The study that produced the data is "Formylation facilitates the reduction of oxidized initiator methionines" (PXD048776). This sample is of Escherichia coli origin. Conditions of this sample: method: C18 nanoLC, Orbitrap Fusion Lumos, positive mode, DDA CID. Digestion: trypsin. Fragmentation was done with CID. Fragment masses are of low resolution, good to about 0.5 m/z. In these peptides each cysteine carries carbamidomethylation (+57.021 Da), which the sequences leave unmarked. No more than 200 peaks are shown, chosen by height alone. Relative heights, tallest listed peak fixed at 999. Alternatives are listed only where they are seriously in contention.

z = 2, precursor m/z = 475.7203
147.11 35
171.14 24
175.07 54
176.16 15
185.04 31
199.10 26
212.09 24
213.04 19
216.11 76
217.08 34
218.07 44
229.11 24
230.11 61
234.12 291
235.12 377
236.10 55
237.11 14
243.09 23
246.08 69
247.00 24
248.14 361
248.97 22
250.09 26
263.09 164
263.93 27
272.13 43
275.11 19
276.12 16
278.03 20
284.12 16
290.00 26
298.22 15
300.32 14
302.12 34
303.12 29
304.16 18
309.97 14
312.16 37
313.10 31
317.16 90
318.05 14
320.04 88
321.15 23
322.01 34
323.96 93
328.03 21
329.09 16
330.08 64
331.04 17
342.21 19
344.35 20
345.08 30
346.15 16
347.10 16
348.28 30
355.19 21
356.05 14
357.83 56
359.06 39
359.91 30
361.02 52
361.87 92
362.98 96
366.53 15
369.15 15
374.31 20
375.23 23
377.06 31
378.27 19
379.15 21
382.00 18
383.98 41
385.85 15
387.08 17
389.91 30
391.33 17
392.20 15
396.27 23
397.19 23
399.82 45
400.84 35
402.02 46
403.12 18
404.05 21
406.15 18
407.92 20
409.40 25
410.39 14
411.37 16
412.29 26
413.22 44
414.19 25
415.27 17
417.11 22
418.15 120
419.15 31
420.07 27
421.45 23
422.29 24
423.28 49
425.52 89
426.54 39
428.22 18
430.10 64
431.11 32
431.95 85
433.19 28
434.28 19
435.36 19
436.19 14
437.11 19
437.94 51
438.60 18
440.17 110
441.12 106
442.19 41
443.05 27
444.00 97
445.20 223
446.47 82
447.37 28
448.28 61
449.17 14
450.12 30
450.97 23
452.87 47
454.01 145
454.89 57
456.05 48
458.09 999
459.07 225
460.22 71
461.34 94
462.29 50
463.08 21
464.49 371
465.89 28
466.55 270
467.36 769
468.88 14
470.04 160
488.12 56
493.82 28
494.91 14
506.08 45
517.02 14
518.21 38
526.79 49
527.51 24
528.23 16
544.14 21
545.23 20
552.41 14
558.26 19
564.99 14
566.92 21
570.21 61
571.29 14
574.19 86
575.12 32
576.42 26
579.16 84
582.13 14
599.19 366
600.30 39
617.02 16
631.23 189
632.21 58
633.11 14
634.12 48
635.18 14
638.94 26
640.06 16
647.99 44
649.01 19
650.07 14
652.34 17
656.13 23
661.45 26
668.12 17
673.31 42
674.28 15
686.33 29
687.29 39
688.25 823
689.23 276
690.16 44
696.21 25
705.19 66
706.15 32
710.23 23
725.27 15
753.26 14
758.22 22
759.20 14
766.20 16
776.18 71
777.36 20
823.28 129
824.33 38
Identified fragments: 175.07: y1 +R; 317.16: y3 +AA; 445.20: y4 +Q; 574.19: y5 +E; 631.23: y6 +G; 688.25: y7 +G; 418.15: y8^2+ +F; 263.09: b2 +N[Deamidated]F; 320.04: b3 +G; 377.06: b4 +G; 506.08: b5 +E; 634.12: b6 +Q; 705.19: b7 +A; 776.18: b8 +A; 235.12: a2; 466.55: parent-H2O^2+; 575.12: y5 isotope; 632.21: y6 isotope; 635.18: b6 isotope; 689.23: y7 isotope; 706.15: b7 isotope; 777.36: b8 isotope
Likeliest peptide: N[Deamidated]FGGEQAAR, near certain, 98%
PTMs: deamidation on N1
Formula: C39H59N13O15
Mass error: +0.7 ppm
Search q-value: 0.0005
Taxon: Escherichia coli